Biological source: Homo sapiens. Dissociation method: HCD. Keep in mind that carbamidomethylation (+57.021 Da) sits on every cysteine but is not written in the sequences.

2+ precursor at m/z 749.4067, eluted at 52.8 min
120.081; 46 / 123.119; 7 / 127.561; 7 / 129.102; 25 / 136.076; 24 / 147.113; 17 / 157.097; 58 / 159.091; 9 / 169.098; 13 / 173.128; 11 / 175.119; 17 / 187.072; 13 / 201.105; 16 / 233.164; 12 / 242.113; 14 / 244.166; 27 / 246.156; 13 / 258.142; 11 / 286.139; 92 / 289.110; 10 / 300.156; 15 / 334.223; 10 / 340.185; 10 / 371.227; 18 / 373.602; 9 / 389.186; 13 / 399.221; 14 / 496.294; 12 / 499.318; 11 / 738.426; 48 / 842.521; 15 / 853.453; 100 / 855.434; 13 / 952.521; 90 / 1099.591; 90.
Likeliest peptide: VGEIFVDELHLAR (prob. 0.99)
Elemental formula: C68H108N18O20; Theoretical neutral mass: 1496.7987 Da; Intensity explained: 73%; Cleavages seen: 9 of 12; Source protein: Netrin-G1 (NTNG1, Q9Y2I2); Organism: Homo sapiens; Measured neutral mass: 1496.799 Da; Stretches of unproven order: V1-G2, E8-L9, H10-L11
Marked peaks: 175.119 y1 | 246.156 y2 | 496.294 y4 | 738.426 y6 | 853.453 y7 | 952.521 y8 | 1099.591 y9 | 157.097 b2 | 286.139 b3 | 399.221 b4 | 129.102 a2 | 258.142 a3 | 371.227 a4 | 187.072 internal GE | 300.156 internal GEI | 120.081 imm F